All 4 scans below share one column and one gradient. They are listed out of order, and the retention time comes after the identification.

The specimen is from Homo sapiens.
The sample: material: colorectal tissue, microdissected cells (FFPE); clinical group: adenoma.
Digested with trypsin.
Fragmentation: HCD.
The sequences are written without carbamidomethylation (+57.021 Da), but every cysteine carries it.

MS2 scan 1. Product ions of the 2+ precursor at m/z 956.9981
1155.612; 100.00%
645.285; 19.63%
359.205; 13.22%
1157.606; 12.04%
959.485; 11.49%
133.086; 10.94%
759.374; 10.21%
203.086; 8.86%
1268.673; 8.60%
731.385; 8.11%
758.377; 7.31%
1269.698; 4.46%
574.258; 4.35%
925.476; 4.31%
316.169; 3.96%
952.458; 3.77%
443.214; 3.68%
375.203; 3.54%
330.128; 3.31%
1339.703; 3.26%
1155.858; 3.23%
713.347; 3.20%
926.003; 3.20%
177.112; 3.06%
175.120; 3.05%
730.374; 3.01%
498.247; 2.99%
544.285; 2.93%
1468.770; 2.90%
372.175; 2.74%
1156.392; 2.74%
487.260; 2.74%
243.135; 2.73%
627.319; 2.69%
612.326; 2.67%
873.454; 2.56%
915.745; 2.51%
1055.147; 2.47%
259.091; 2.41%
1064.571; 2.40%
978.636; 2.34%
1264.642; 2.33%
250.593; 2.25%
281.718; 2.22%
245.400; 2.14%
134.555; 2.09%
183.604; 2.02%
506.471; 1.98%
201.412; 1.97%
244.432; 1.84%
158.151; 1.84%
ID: AMLEEALPVSLSQGQPSR (very high, 99%)
Peaks accounted for: 175.120 (y1), 203.086 (b2), 243.135 (int. LE), 259.091 (int. EE), 316.169 (b3), 330.128 (int. EEA), 359.205 (y3), 372.175 (int. LEE), 443.214 (int. LEEA), 487.260 (y4), 544.285 (y5), 574.258 (b5), 645.285 (b6), 758.377 (b7), 759.374 (y7), 959.485 (y9), 1155.612 (y11), 1268.673 (y12), 1468.770 (y14)
Eluted at 155.3 min

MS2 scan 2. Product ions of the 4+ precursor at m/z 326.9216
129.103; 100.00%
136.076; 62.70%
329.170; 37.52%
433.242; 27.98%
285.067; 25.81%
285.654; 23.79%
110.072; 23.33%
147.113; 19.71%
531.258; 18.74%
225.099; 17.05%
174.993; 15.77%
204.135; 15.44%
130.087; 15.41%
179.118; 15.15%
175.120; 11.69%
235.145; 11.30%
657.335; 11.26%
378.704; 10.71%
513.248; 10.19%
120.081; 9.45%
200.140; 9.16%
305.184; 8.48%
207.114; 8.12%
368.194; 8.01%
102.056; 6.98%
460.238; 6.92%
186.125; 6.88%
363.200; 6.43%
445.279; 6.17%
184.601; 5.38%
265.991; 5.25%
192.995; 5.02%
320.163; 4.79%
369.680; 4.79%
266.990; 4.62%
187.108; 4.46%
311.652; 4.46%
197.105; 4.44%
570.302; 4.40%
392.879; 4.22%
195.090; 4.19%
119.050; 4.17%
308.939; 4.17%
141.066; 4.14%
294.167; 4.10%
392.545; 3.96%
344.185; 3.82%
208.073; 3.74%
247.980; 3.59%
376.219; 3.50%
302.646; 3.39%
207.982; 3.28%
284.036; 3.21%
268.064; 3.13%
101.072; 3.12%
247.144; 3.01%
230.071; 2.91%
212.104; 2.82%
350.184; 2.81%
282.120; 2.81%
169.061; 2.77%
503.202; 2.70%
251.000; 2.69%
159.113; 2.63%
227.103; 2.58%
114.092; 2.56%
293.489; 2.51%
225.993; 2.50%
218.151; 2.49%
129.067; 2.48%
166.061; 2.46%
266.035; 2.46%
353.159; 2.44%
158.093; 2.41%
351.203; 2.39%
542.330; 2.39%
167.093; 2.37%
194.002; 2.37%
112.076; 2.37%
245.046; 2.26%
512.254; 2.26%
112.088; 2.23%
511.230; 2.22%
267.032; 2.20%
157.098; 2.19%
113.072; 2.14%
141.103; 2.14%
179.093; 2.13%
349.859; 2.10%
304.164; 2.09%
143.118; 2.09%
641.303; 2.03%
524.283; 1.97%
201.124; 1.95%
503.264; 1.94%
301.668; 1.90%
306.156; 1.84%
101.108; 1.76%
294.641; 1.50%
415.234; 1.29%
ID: EGAKYVSHGATGK (very high, 99%)
Peaks accounted for: 101.072 (int. GA-CO), 101.108 (imm(K)), 102.056 (a1), 110.072 (imm(H)), 129.067 (int. GA), 129.103 (y1-H2O), 130.087 (y1-NH3), 136.076 (imm(Y)), 147.113 (y1), 167.093 (int. HG-CO), 169.061 (b2-H2O), 184.601 (b4-H2O^2), 186.125 (y2-H2O), 187.108 (y2-NH3), 195.090 (int. HG), 197.105 (int. SH-CO), 200.140 (int. AK), 204.135 (y2), 225.099 (int. SH), 282.120 (int. SHG), 285.654 (y6^2), 305.184 (y3), 320.163 (y7-H2O^2), 329.170 (y7^2), 349.859 (y10^3), 353.159 (int. SHGA), 376.219 (y4), 378.704 (y8^2), 392.545 (y12^3), 392.879 (y12^3 M+1), 415.234 (y5-H2O), 433.242 (y5), 460.238 (y9^2), 524.283 (y10^2), 531.258 (b5-H2O), 570.302 (y6), 657.335 (y7)
Eluted at 21.5 min

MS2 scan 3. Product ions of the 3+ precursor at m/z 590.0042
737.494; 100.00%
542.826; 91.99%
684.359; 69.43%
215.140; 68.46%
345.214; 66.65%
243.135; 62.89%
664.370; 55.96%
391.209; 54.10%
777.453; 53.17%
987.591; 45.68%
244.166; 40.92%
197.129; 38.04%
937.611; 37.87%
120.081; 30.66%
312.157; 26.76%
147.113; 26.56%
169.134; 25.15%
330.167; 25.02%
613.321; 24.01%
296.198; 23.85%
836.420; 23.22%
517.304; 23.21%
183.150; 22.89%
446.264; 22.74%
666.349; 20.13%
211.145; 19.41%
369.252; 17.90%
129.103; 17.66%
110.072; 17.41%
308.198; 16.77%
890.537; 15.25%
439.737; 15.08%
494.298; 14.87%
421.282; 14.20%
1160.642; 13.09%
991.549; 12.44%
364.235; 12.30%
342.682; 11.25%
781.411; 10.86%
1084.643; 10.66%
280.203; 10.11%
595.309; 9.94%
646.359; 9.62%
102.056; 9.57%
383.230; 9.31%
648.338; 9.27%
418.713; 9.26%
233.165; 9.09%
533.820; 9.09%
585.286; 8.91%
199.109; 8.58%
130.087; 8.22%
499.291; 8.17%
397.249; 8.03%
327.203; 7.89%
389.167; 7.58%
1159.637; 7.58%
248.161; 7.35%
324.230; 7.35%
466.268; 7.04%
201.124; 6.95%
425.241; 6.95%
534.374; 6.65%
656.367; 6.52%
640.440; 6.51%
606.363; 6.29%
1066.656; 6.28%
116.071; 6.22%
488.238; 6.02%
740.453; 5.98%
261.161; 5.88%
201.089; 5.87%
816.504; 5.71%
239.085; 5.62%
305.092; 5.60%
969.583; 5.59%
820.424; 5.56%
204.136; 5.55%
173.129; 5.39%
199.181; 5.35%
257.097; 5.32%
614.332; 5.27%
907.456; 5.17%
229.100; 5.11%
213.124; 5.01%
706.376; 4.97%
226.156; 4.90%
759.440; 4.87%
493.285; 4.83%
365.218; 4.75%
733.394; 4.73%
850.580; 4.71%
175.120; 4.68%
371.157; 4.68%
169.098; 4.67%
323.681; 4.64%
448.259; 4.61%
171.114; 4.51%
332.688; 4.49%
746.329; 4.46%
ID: PVVSTEAPPIIFATPTK (very high, 99%)
Peaks accounted for: 102.056 (imm(E)), 116.071 (y2-NH3^2), 120.081 (imm(F)), 129.103 (y1-H2O), 130.087 (y1-NH3), 147.113 (y1), 169.098 (int. AP), 169.134 (a2), 171.114 (int. TP-CO), 183.150 (int. PI-CO), 197.129 (b2), 199.109 (int. TP), 201.089 (int. EA), 211.145 (int. PI), 233.165 (int. IF-CO), 248.161 (y2), 261.161 (int. IF), 296.198 (b3), 308.198 (int. PPI), 323.681 (y6-H2O^2), 324.230 (int. PII), 327.203 (y3-H2O), 332.688 (y6^2), 345.214 (y3), 365.218 (b4-H2O), 383.230 (b4), 389.167 (int. STEA), 421.282 (int. PPII), 446.264 (y4), 466.268 (b5-H2O), 494.298 (y9^2), 499.291 (y5-H2O), 517.304 (y5), 533.820 (y10-H2O^2), 542.826 (y10^2), 595.309 (b6-H2O), 613.321 (b6), 646.359 (y6-H2O), 656.367 (a7), 664.370 (y6), 666.349 (b7-H2O), 684.359 (b7), 759.440 (y7-H2O), 777.453 (y7), 781.411 (b8), 890.537 (y8), 969.583 (y9-H2O), 987.591 (y9), 991.549 (b10), 1084.643 (y10)
Eluted at 161.7 min

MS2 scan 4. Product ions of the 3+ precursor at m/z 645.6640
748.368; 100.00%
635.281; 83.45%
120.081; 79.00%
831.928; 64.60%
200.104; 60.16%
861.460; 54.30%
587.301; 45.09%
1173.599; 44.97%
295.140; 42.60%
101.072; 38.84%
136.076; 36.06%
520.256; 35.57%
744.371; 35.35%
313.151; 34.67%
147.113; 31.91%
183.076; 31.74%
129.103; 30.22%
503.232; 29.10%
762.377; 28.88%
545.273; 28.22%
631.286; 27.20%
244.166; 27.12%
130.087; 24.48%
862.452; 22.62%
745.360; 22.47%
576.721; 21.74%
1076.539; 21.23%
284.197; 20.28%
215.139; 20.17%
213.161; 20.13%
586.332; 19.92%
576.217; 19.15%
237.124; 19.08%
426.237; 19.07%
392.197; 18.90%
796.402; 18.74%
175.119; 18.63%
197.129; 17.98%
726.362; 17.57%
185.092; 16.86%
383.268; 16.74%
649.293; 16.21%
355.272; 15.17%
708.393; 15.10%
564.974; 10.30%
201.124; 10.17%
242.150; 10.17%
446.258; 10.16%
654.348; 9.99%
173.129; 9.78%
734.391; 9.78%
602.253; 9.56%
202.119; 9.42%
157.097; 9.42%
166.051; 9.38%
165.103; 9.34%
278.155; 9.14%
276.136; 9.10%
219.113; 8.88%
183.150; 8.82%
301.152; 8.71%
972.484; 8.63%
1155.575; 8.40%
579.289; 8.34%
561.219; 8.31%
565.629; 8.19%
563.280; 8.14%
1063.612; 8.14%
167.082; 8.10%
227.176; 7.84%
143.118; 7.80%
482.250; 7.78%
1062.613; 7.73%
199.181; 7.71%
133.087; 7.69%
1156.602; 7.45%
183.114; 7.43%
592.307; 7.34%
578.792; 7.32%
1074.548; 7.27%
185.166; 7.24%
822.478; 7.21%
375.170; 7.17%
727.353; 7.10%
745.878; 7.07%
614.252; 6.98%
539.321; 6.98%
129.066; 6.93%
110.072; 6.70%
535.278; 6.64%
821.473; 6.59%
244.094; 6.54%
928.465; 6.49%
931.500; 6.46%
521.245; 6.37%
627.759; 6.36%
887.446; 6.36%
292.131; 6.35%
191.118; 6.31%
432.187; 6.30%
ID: AQTGSGFLPSQLLDQNMK (very high, 99%)
Peaks accounted for: 101.072 (imm(Q)), 120.081 (imm(F)), 129.103 (y1-H2O), 130.087 (y1-NH3), 147.113 (y1), 157.097 (int. PS-CO), 167.082 (int. PS-H2O), 183.076 (b2-NH3), 185.092 (int. PS), 199.181 (int. LL-CO), 200.104 (b2), 227.176 (int. LL), 242.150 (int. QL), 244.094 (int. DQ), 278.155 (y2), 292.131 (int. SGF), 295.140 (int. PSQ-H2O), 301.152 (b3), 313.151 (int. PSQ), 375.170 (y3-NH3), 392.197 (y3), 426.237 (int. LPSQ), 503.232 (y4-NH3), 520.256 (y4), 539.321 (int. PSQLL), 578.792 (y10-NH3^2), 579.289 (y10-NH3^2 M+1), 587.301 (y10^2), 631.286 (b7-H2O), 635.281 (y5), 649.293 (b7), 654.348 (int. PSQLLD), 744.371 (b8-H2O), 745.360 (b8-NH3), 745.878 (y13^2), 748.368 (y6), 762.377 (b8), 861.460 (y7), 928.465 (b10-H2O), 972.484 (y8-NH3), 1076.539 (y9), 1155.575 (y10-H2O), 1173.599 (y10)
Eluted at 169.9 min